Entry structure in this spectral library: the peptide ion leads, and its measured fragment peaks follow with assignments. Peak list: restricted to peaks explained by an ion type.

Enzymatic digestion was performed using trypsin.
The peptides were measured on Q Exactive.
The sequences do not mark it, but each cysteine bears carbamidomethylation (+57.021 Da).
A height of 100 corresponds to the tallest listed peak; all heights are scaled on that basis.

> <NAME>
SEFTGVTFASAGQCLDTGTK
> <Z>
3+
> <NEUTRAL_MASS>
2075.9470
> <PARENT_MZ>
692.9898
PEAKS
147.11|12 <y1>
159.08|8 <TG internal>
186.09|7 <GQ internal>
189.09|30 <a2>
217.08|37 <b2>
221.13|19 <FT-CO internal>
231.11|5 <FT-H2O internal>
248.16|4 <y2>
249.12|19 <FT internal>
258.15|5 <TGV internal>
288.13|14 <FTG-H2O internal>
305.18|14 <y3>
306.15|8 <FTG internal>
364.15|7 <b3>
388.22|4 <y4-H2O>
389.15|5 <CLD internal>
406.23|46 <y4>
504.21|8 <b5-H2O>
521.26|39 <y5>
522.22|5 <b5>
603.28|6 <b6-H2O>
621.29|9 <b6>
634.34|35 <y6>
704.33|13 <b7-H2O>
722.34|8 <b7>
794.37|75 <y7>
851.39|7 <b8-H2O>
905.40|17 <y8-NH3>
922.43|21 <y8>
961.44|9 <y9-H2O>
979.45|100 <y9>
1050.49|32 <y10>
1119.51|8 <y11-H2O>
1137.52|53 <y11>
1190.54|7 <y12-H2O>
1208.56|26 <y12>
1355.62|9 <y13>
1456.67|6 <y14>
//
P(correct): 0.99

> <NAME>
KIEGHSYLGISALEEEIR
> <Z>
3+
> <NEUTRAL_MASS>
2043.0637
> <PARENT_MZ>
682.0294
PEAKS
159.08|5 <SA internal>
175.12|10 <y1>
201.12|3 <IS internal>
215.14|3 <IE-CO internal>
243.13|4 <IE internal>
288.20|14 <y2>
326.67|4 <b6 2+>
417.25|5 <y3>
546.29|22 <y4>
565.31|3 <b5>
634.33|3 <b6-H2O>
652.34|7 <b6>
657.32|4 <y5-H2O>
675.33|49 <y5>
787.41|20 <a7>
788.42|51 <y6>
797.40|9 <b7-H2O>
815.40|16 <b7>
859.45|41 <y7>
928.49|18 <b8>
946.49|100 <y8>
957.52|7 <a9>
967.50|8 <b9-H2O>
985.51|54 <b9>
1059.57|7 <y9>
1070.60|10 <a10>
1098.59|16 <b10>
1116.59|43 <y10>
1167.62|9 <b11-H2O>
1229.68|10 <y11>
1256.66|4 <b12>
//
P(correct): 0.99

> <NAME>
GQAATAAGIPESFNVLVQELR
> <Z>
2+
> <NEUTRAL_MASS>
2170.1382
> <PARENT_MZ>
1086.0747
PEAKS
129.07|2 <AG internal>
169.06|2 <b2-NH3>
175.12|3 <y1>
186.09|10 <b2>
200.10|2 <QA internal>
211.14|1 <IP internal>
227.10|3 <PE internal>
257.12|11 <b3>
288.20|2 <y2>
301.15|2 <TAAG internal>
328.16|3 <b4>
411.20|2 <b5-H2O>
417.24|2 <y3>
482.24|4 <b6-H2O>
500.25|3 <b6>
610.29|4 <b8-H2O>
628.30|2 <b8>
723.37|3 <b9-H2O>
1430.76|100 <y12>
1600.85|9 <y14>
1671.88|4 <y15>
//
P(correct): 0.99

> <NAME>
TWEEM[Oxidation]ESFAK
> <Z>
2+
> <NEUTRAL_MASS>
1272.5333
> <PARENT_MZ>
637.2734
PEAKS
102.06|19 <E immonium>
120.08|22 <F immonium>
129.10|69 <y1-H2O>
130.09|33 <y1-NH3>
147.11|49 <y1>
159.09|29 <W immonium>
218.15|15 <y2>
260.14|100 <a2>
288.13|34 <b2>
365.22|15 <y3>
452.25|19 <y4>
581.29|9 <y5>
793.37|16 <y7-CH4SO>
857.36|7 <y7>
922.41|39 <y8-CH4SO>
986.41|16 <y8>
//
P(correct): 0.99

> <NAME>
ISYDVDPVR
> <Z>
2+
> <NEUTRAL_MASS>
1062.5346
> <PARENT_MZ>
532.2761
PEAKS
136.08|44 <Y immonium>
158.09|1 <y1-NH3>
169.13|4 <PV-CO internal>
173.13|17 <a2>
175.12|22 <y1>
183.11|2 <b2-H2O>
197.13|5 <PV internal>
201.12|10 <b2>
223.11|14 <SY-CO internal>
233.09|2 <SY-H2O internal>
251.10|6 <SY internal>
257.16|1 <y2-NH3>
279.10|4 <YD internal>
312.16|1 <VDP internal>
353.23|4 <y3-H2O>
354.21|13 <y3-NH3>
366.13|8 <SYD internal>
371.24|100 <y3>
469.24|2 <y4-NH3>
486.27|7 <y4>
585.34|24 <y5>
700.36|27 <y6>
863.43|22 <y7>
950.46|34 <y8>
//
P(correct): 0.99

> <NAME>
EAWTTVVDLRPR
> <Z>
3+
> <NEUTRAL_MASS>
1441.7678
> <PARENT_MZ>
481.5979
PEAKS
102.06|7 <a1>
112.09|5 <R-NH3 immonium>
159.09|87 <W immonium>
173.09|15 <a2>
173.13|14 <TV-CO internal>
175.12|14 <y1>
183.08|5 <b2-H2O>
185.09|7 <TT-H2O internal>
201.09|2 <b2>
201.12|6 <TV internal>
203.10|6 <TT internal>
255.15|3 <y2-NH3>
272.17|13 <y2>
300.19|3 <TVV internal>
369.15|4 <b3-H2O>
428.27|3 <y3>
524.33|9 <y4-NH3>
541.36|100 <y4>
639.36|14 <y5-NH3>
656.38|8 <y5>
738.42|12 <y6-NH3>
755.45|9 <y6>
837.49|4 <y7-NH3>
854.52|17 <y7>
955.57|30 <y8>
1056.62|52 <y9>
1242.69|12 <y10>
//
P(correct): 0.99